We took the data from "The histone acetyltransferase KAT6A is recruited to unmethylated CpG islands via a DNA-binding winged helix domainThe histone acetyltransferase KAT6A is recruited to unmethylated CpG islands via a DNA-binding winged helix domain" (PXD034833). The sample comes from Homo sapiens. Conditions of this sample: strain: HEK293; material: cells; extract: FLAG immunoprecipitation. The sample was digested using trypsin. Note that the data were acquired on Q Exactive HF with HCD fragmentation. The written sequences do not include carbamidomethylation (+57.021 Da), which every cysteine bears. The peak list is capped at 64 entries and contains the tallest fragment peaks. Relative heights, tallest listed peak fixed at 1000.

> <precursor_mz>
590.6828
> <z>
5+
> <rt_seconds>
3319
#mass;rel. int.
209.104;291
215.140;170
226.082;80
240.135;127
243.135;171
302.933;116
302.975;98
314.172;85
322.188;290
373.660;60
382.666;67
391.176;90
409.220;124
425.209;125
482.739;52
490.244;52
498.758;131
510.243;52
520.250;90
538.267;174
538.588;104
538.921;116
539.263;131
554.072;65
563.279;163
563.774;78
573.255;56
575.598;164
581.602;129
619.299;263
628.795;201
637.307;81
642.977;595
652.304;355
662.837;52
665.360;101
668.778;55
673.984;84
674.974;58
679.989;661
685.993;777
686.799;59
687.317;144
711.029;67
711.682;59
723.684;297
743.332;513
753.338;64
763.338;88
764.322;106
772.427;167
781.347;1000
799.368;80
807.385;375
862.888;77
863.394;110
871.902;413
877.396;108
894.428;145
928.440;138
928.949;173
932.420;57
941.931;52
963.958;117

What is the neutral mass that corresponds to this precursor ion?
It is 2948.378 Da, since (m/z − 1.00728) × 5 gives that value.

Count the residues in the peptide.
24 residues long.

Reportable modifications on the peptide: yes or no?
Negative.

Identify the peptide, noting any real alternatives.
AHLSENELEALEKNDMEQMKYRDR, 0.99

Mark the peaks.
498.758 -> y7^2, 563.279 -> y8^2, 628.795 -> y9^2, 743.332 -> y11^2, 807.385 -> y12^2, 538.588 -> y12^3, 871.902 -> y13^2, 581.602 -> y13^3, 928.440 -> y14^2, 619.299 -> y14^3, 963.958 -> y15^2, 642.977 -> y15^3, 685.993 -> y16^3, 723.684 -> y17^3, 209.104 -> b2, 322.188 -> b3, 409.220 -> b4, 538.267 -> b5, 652.304 -> b6, 781.347 -> b7, 391.176 -> b7^2, 894.428 -> b8, 490.244 -> y7-NH3^2, 862.888 -> y13-H2O^2, 863.394 -> y13-NH3^2, 520.250 -> b5-H2O, 763.338 -> b7-H2O, 764.322 -> b7-NH3, 382.666 -> b7-NH3^2, 877.396 -> b8-NH3, 215.140 -> EL-CO internal, 243.135 -> EL internal, 314.172 -> LEA internal, 538.921 -> y12^3 isotope, 928.949 -> y14^2 isotope

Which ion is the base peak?
Identity of m/z 781.347: b7 - the first 7 residues (AHLSENE), charge 1+.

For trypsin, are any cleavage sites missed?
Yes, 3; the enzyme did not cut after K13, K20 and R22.

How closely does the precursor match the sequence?
Against the calculated m/z of 590.6824, the error is +0.7 ppm.

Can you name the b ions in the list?
b2, b3, b4, b5, b6, b7 and b8.